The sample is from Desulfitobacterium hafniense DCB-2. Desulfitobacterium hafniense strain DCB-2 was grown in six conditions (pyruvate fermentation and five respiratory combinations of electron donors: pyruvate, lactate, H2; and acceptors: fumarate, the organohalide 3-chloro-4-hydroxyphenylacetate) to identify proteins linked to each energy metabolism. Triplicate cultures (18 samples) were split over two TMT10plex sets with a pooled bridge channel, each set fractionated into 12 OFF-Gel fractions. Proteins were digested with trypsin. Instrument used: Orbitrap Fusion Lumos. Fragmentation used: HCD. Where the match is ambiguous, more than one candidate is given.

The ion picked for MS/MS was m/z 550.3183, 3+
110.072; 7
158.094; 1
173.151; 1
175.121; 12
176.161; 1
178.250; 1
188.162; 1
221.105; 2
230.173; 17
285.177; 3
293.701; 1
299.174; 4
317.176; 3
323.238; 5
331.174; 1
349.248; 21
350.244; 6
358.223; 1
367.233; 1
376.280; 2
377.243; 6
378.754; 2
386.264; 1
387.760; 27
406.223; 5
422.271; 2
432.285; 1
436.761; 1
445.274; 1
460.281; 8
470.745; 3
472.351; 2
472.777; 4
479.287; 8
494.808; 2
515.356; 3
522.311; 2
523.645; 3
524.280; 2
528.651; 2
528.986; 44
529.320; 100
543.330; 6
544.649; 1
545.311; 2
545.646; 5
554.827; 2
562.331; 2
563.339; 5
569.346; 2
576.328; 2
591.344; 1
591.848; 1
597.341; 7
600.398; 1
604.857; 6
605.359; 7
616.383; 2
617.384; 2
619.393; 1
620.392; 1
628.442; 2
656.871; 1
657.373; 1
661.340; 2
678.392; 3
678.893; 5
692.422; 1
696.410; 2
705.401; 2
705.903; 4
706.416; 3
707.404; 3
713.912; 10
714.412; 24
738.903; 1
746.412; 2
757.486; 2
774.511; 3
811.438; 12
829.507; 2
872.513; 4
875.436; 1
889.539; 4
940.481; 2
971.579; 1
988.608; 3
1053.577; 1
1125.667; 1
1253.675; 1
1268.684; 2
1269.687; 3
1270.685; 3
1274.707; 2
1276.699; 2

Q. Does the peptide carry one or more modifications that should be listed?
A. Yes, as follows: a TMT 6/10/11-plex tag on the N-terminus, oxidation on M2 and a TMT 6/10/11-plex tag on K8.

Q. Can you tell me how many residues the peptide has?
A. 9 amino acid residues.

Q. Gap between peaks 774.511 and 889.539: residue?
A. Taking the difference yields 115.028, in agreement with aspartate (D), residue mass 115.027.

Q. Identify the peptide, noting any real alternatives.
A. [TMT6plex]-FM[Oxidation]HVDELK[TMT6plex]R (99%)

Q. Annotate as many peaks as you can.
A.
110.072 H immonium
158.094 y1-NH3
175.121 y1
230.173 cleaved tag
323.238 y3 2+
331.174 b3 2+
349.248 a1
377.243 b1
378.754 y4-H2O 2+
387.760 y4 2+
436.761 y5-NH3 2+
445.274 y5 2+
460.281 b2-CH4SO
494.808 y6 2+
515.356 y2-NH3
524.280 b2
528.986 precursor-CH4SO 3+
544.649 precursor-NH3 3+
554.827 y7-NH3 2+
563.339 y7 2+
597.341 b3-CH4SO
600.398 int ELK[TMT6plex]
628.442 y3-NH3
661.340 b3
696.410 b4-CH4SO
757.486 y4-NH3
774.511 y4
811.438 b5-CH4SO
872.513 y5-NH3
875.436 b5
889.539 y5
940.481 b6-CH4SO
971.579 y6-NH3
988.608 y6
1125.667 y7

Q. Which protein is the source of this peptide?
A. UDP-N-acetylglucosamine 1-carboxyvinyltransferase (murA, B8FZ31), residues 331 to 339.